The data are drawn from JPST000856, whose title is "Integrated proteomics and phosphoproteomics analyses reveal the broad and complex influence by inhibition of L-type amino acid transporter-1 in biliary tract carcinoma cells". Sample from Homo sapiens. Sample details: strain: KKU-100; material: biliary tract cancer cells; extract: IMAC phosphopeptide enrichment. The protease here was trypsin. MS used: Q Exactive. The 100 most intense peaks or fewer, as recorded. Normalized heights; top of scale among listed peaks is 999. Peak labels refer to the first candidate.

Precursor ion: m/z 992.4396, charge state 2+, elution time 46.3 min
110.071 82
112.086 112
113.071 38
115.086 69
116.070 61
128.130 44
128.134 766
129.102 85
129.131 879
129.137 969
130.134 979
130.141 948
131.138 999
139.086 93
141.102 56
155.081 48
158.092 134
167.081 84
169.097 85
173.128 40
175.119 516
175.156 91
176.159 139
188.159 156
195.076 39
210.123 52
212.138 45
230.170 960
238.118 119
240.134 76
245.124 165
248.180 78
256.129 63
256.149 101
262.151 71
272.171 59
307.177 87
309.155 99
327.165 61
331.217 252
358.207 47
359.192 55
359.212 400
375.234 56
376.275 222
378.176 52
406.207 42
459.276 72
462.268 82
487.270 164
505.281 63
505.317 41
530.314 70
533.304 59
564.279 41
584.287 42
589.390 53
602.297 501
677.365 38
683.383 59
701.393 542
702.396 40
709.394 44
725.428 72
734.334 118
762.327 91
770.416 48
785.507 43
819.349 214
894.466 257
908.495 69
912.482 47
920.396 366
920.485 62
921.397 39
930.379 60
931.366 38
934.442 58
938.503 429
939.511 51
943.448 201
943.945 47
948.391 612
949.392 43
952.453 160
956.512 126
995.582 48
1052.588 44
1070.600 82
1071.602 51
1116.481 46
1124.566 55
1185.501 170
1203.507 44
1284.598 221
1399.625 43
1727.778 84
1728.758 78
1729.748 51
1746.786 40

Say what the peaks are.
y1 +R	175.12
y2 +S	262.15
y3 +I	375.23
y4 +S	462.27
y5 +A	533.30
y7 +PA	701.39
b1 +[TMT6plex]-E	359.21
b2 +Q	487.27
b3 +D	602.30
b4 +C[Carbamidomethyl]	762.33
b5 +G	819.35
b6 +E	948.39
b8 +PA	1116.48
y1-NH3	158.09
y2-NH3	245.12
y3-NH3	358.21
y7-H2O	683.38
y8-H3PO4	770.42
y10-H3PO4	938.50
y12-H3PO4	1124.57
y13-H3PO4	1284.60
y14-H3PO4	1399.63
b3-H2O	584.29
b6-H2O	930.38
b6-NH3	931.37
b9-H3PO4	1185.50
a1	331.22
a2	459.28
a4	734.33
a6	920.40
parent-H3PO4++	943.45
int PA-CO	141.10
int PA	169.10
int PAA	240.13
int PAAS	327.17
int ASIS	359.19
imm R-NH3	112.09
whole tag	230.17
tag reporter	128.13
tag reporter	128.13
tag reporter	129.13
tag reporter	129.14
tag reporter	130.13
tag reporter	130.14
tag reporter	131.14
y7 13C	702.40
a6 13C	921.40
y10-H3PO4 13C	939.51
parent-H3PO4++ 13C	943.95
b6 13C	949.39

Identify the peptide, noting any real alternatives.
[TMT6plex]-EQDC[Carbamidomethyl]GEPAS[Phospho]PAASISR - 99%

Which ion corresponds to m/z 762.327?
Assignment for m/z 762.327: b4, i.e. the first 4 residues (EQDC), charge 1+.

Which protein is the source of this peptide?
Frizzled-6 (FZD6, O60353), residues 612 to 627.

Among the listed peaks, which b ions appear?
b1, b2, b3, b4, b5, b6 and b8.